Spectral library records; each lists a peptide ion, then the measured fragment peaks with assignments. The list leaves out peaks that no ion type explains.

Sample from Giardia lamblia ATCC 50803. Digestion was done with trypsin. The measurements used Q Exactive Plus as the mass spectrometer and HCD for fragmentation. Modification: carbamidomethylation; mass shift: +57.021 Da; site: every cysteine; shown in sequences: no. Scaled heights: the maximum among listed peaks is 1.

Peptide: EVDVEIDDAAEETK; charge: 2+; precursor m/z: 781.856
129.102;0.29 y1-H2O
130.086;0.06 y1-NH3
147.113;0.19 y1
159.076;0.06 internal DA-CO
187.071;0.04 internal DA
187.108;0.37 internal VD-CO
201.123;1.00 a2
211.108;0.39 b2-H2O
215.103;0.20 internal VD
215.138;0.10 internal EI-CO
229.118;0.48 b2
243.134;0.06 internal EI
248.160;0.18 y2
259.093;0.05 internal EE
314.170;0.04 internal VDV
326.134;0.74 b3-H2O
344.145;0.72 b3
358.162;0.05 internal EID
359.194;0.14 y3-H2O
377.206;0.14 y3
401.168;0.06 internal AAEE
415.222;0.14 a4
425.204;0.26 b4-H2O
443.214;0.11 b4
457.231;0.06 internal DVEI
473.186;0.10 internal EIDD
488.238;0.05 y4-H2O
506.247;0.17 y4
554.245;0.12 b5-H2O
572.257;0.14 b5
577.280;0.18 y5
648.320;0.29 y6
763.346;0.28 y7
773.349;0.07 parent-NH3++
878.374;0.75 y8
991.457;0.77 y9
1102.493;0.19 y10-H2O
1120.501;0.85 y10
1219.568;0.22 y11
1334.597;0.45 y12
Reliability: high

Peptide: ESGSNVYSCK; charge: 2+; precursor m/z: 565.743
84.045;0.23 E-H2O immonium
84.081;0.26 K-NH3 immonium
87.056;0.09 N immonium
102.055;0.26 a1
129.102;0.40 y1-H2O
130.086;0.16 y1-NH3
133.043;0.31 C(cam) immonium
136.076;0.06 Y immonium
147.113;0.49 y1
189.087;0.23 a2
199.071;0.31 b2-H2O
217.083;0.11 b2
256.093;0.08 b3-H2O
259.103;0.09 internal GSN
289.132;0.04 y2-H2O
290.115;0.06 y2-NH3
307.143;0.45 y2
343.124;0.10 b4-H2O
394.176;0.73 y3
457.166;0.14 b5-H2O
539.224;0.12 y4-H2O
556.234;0.25 b6-H2O
557.237;1.00 y4
656.312;0.24 y5
753.326;0.06 y6-NH3
770.349;0.21 y6
857.378;0.07 y7
914.407;0.18 y8
1001.427;0.06 y9
Reliability: high

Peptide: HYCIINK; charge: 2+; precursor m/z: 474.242
84.081;0.23 K-NH3 immonium
86.097;1.00 L/I immonium
87.056;0.11 N immonium
110.072;0.45 H immonium
129.102;0.46 y1-H2O
130.086;0.16 y1-NH3
136.076;0.82 Y immonium
147.113;0.35 y1
244.129;0.08 y2-NH3
261.155;0.09 y2
273.134;0.09 a2
301.129;0.12 b2
437.183;0.03 internal YCI
443.153;0.02 b3-H2O
461.158;0.06 b3
465.231;0.08 parent-H2O++
574.241;0.06 b4
783.359;0.11 b6-H2O
Reliability: high